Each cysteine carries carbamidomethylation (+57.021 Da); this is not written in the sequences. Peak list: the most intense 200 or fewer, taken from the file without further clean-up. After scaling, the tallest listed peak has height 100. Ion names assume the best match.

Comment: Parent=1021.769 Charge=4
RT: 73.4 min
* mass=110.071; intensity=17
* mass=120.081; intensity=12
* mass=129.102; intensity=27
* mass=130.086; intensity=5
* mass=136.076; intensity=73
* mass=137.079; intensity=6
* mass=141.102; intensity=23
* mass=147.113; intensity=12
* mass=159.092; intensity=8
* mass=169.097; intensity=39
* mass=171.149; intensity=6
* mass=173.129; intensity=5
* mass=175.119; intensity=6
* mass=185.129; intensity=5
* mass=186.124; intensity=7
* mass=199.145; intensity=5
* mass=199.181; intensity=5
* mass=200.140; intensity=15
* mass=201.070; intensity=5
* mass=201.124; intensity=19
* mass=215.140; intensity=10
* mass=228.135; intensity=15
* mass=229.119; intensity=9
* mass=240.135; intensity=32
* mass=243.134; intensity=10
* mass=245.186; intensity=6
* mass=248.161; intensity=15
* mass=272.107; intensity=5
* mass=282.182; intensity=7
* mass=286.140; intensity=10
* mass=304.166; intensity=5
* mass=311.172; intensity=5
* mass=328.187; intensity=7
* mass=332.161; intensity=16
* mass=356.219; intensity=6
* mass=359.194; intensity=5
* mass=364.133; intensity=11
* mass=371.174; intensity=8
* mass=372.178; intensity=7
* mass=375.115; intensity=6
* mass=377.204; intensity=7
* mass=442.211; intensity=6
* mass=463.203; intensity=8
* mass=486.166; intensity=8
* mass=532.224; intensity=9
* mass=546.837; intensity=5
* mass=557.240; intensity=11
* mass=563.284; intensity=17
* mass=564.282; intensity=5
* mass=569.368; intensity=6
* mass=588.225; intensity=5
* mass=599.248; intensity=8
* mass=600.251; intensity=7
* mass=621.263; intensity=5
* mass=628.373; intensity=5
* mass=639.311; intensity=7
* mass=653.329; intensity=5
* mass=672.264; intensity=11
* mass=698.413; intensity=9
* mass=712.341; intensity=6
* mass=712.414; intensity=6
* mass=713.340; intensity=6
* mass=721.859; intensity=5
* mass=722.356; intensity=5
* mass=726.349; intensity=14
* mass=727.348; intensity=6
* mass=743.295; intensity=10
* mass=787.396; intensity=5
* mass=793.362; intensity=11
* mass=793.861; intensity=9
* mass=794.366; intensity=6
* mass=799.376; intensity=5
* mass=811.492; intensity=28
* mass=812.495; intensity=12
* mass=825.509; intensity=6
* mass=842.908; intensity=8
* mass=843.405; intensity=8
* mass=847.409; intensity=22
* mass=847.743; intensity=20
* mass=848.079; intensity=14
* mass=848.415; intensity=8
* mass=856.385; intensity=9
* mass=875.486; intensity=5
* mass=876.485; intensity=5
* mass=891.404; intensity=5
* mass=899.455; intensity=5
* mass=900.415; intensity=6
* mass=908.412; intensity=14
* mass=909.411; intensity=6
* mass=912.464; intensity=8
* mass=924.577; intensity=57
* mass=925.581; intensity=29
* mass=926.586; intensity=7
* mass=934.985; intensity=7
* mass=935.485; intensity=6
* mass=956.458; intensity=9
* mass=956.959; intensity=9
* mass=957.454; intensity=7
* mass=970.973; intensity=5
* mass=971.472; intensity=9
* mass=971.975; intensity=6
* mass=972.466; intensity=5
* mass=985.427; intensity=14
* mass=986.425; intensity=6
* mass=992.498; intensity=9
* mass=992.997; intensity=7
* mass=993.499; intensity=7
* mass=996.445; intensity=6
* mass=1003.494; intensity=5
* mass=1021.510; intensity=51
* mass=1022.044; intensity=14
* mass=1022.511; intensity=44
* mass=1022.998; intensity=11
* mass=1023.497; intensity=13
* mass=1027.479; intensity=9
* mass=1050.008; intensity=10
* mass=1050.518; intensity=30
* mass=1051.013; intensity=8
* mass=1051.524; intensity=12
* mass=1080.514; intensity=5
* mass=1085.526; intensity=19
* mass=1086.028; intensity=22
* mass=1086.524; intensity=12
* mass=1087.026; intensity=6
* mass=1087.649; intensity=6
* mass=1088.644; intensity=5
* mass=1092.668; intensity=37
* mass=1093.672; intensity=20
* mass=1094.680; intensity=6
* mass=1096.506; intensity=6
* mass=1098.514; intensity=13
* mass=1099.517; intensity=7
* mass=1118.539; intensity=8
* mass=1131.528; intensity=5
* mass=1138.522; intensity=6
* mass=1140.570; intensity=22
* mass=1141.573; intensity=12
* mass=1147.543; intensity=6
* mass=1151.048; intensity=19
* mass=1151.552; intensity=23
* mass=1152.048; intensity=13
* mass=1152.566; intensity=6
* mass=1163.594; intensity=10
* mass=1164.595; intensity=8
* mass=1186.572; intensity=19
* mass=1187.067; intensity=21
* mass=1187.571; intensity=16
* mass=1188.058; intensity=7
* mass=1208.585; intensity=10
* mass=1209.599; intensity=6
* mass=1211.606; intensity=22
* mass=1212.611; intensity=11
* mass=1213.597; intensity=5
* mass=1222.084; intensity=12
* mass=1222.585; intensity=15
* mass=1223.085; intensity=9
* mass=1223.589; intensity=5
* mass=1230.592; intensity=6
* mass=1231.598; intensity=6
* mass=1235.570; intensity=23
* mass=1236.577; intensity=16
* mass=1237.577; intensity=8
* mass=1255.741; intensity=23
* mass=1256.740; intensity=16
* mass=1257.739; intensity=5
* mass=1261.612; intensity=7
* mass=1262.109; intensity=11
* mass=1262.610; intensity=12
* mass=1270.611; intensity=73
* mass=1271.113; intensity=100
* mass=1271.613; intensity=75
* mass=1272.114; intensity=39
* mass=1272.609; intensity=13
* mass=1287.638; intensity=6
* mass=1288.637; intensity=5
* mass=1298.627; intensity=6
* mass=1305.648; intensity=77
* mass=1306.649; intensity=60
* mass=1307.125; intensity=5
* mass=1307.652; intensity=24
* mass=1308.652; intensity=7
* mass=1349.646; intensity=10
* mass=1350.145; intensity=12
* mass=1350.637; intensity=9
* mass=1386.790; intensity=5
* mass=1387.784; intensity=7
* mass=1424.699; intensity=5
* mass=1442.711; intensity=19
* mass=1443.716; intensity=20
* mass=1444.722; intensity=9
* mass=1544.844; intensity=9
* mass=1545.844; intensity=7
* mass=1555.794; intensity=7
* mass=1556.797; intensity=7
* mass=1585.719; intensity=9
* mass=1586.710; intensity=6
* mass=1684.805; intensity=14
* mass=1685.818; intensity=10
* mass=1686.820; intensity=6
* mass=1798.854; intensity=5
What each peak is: 147.113 y1 +K | 248.161 y2 +T | 377.204 y3 +E | 563.284 y4 +W | 726.349 y5 +Y | 1050.518 y8 +PNI | 1208.585 y10 +GT | 1305.648 y11 +P | 653.329 y11^2+ | 1442.711 y12 +H | 721.859 y12^2+ | 1555.794 y13 +I | 899.455 y15^2+ +IE | 934.985 y16^2+ +A | 992.498 y17^2+ +D | 1050.008 y18^2+ +D | 1085.526 y19^2+ +A | 1151.048 y20^2+ +M | 1186.572 y21^2+ +A | 1222.084 y22^2+ +A | 1270.611 y23^2+ +P | 847.409 y23^3+ | 1349.646 y25^2+ +SA | 569.368 b5 | 698.413 b6 +E | 811.492 b7 +I | 924.577 b8 +L | 1092.668 b10 +PA | 546.837 b10^2+ | 1255.741 b11 +Y | 628.373 b11^2+ | 1544.844 b14 +MSA | 129.102 y1-H2O | 130.086 y1-NH3 | 359.194 y3-H2O | 1287.638 y11-H2O | 1424.699 y12-H2O | 713.340 y12-NH3^2+ | 1261.612 y23-H2O^2+ | 141.102 internal PA-CO | 169.097 internal PA | 185.129 internal AI | 200.140 internal NI-CO | 201.124 internal VE-CO | 215.140 internal EL-CO | 228.135 internal NI | 229.119 internal VE | 240.135 internal APA | 243.134 internal EL | 282.182 internal LPA | 311.172 internal APAA | 332.161 internal PAY | 356.219 internal LEI | 371.174 internal PAAM | 372.178 internal ELE | 442.211 internal PAAMA | 463.203 internal PAYM | 557.240 internal PAAMAD | 110.071 imm. H | 136.076 imm. Y | 159.092 imm. W | 137.079 imm. Y isotope | 564.282 y4 isotope | 722.356 y12^2+ isotope | 727.348 y5 isotope | 812.495 b7 isotope | 847.743 y23^3+ isotope | 848.079 y23^3+ 2nd isotope | 848.415 y23^3+ 3rd isotope | 925.581 b8 isotope | 926.586 b8 2nd isotope | 935.485 y16^2+ isotope | 992.997 y17^2+ isotope | 993.499 y17^2+ 2nd isotope | 1051.524 y8 isotope | 1086.028 y19^2+ isotope | 1086.524 y19^2+ 2nd isotope | 1087.026 y19^2+ 3rd isotope | 1093.672 b10 isotope | 1094.680 b10 2nd isotope | 1151.552 y20^2+ isotope | 1152.048 y20^2+ 2nd isotope | 1187.067 y21^2+ isotope | 1187.571 y21^2+ 2nd isotope | 1222.585 y22^2+ isotope | 1223.085 y22^2+ 2nd isotope | 1223.589 y22^2+ 3rd isotope | 1256.740 b11 isotope | 1257.739 b11 2nd isotope | 1262.109 y23-H2O^2+ isotope | 1262.610 y23-H2O^2+ 2nd isotope | 1271.113 y23^2+ isotope | 1271.613 y23^2+ 2nd isotope | 1272.114 y23^2+ 3rd isotope | 1288.637 y11-H2O isotope | 1306.649 y11 isotope | 1307.652 y11 2nd isotope | 1308.652 y11 3rd isotope | 1350.145 y25^2+ isotope | 1350.637 y25^2+ 2nd isotope | 1443.716 y12 isotope | 1444.722 y12 2nd isotope | 1545.844 b14 isotope | 1556.797 y13 isotope
Best match: VKVELEILPAYMSAPAAMADDAIEIHPGTPNIYWETK
Probability correct: 98%
Mods: none | Formula: C186H287N43O56S2

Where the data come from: Protein digestion was performed with trypsin. Instrument = Orbitrap Exploris 480; fragmentation = HCD.